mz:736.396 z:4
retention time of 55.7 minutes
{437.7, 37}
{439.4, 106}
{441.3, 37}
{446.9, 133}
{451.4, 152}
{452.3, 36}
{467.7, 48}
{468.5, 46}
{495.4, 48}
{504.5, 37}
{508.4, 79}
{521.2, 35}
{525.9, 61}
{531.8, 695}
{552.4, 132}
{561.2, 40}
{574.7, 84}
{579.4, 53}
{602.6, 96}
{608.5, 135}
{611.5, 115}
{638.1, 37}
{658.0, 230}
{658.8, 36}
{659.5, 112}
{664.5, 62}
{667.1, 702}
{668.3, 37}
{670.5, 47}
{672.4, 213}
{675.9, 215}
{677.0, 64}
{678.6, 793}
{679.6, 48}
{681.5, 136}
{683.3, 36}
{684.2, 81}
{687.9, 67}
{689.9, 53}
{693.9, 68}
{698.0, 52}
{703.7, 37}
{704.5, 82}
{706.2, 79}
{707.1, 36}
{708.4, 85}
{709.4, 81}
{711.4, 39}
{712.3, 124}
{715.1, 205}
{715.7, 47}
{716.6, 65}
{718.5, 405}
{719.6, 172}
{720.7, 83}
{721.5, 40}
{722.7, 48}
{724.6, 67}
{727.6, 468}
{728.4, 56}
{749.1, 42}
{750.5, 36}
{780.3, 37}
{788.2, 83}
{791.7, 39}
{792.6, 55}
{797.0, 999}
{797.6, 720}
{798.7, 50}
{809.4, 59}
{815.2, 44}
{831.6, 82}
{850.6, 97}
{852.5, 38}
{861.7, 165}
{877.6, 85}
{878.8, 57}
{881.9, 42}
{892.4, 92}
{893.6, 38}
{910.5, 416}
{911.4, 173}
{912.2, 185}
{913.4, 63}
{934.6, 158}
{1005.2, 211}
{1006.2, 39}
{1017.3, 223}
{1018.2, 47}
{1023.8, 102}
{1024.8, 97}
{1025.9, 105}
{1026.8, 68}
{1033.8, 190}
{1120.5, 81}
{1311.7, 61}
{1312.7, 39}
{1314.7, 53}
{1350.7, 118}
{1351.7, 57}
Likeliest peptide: HTEPNETTPLTEPEK(tmtpro)GPVETK(tmtpro)
ID confidence: secure
Other candidates: -
Calculated mass: 2941.5530 Da
Matched intensity: 50%
Backbone bonds with an ion: 13 of 20
From protein: Neural cell adhesion molecule 1 (Ncam1, P13596)
Protein's organism: Rattus norvegicus
Measured neutral mass: 2941.555 Da
Ion assignments: y9²⁺ (797.0), y13³⁺ (678.6), b12-H2O²⁺ (667.1), b8 (910.5), y13²⁺ (1017.3), b12²⁺ (675.9), b15²⁺ (1005.2), b16²⁺ (1033.8), y11²⁺ (912.2), b8 M+1 (911.4), y10²⁺ (861.7), y6 (934.6), y1 (451.4), y3 (681.5), y11³⁺ (608.5), y2 (552.4), y14³⁺ (712.3), b12 (1350.7), b11²⁺ (611.5), y5²⁺ (439.4), b11-H2O²⁺ or y11-H2O³⁺ (602.6), b8-H2O (892.4), y5 (877.6), b6 (708.4), y10³⁺ (574.7), b20³⁺ (831.6), y7²⁺ (684.2), b10 (1120.5), b7 (809.4), b12 M+1 (1351.7), b5 (579.4), b8-H2O M+1 (893.6), y1 M+1 (452.3)

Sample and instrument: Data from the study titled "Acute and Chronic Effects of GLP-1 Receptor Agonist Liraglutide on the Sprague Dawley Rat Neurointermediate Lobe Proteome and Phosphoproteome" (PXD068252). The sample was prepared from Rattus norvegicus. Study of how the GLP-1 receptor agonist liraglutide changes the proteome and phosphoproteome of the rat neurointermediate lobe of the pituitary. Male and female rats received liraglutide or saline vehicle, either once (4 h) or daily for 14 days. Samples were TMT-labelled, pooled and fractionated. Sample details: material: neurointermediate lobe of pituitary; strain: Sprague Dawley; fraction: 10. The proteins had been digested by trypsin. Which instrument and fragmentation? Orbitrap Fusion Lumos and CID. The fragment scans are low resolution (about ±0.5 m/z).